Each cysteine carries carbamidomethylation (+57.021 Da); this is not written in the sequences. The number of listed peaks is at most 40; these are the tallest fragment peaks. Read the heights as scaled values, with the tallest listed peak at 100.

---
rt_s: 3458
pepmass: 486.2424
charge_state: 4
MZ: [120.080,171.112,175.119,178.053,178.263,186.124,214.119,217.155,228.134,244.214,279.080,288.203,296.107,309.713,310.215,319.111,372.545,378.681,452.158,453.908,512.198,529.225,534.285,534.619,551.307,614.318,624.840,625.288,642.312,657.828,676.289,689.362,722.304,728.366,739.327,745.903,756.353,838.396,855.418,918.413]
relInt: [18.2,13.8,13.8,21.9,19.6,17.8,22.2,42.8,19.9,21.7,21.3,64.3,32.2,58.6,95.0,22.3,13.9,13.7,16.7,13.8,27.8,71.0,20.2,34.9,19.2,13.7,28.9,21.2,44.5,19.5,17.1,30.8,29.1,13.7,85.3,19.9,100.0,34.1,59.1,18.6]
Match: CYQLEFGRDLEKDIR, 90%
Calculated monoisotopic mass: 1940.9414 Da
Intensity explained: 19%
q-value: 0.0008
Taxon: Mus musculus
Precursor neutral mass: 1940.940 Da
Matched peaks:
m/z 120.08: immonium F
m/z 175.12: y1
m/z 288.20: y2
m/z 296.11: a2
m/z 452.16: b3
m/z 551.31: y9 2+
m/z 624.84: y10 2+
m/z 689.36: y11 2+
m/z 745.90: y12 2+

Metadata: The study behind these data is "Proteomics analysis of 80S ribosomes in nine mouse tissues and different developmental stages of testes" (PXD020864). Sample source (organism): Mus musculus. The enzyme used for digestion was trypsin. Fragmentation: HCD; instrument: Orbitrap Fusion Lumos.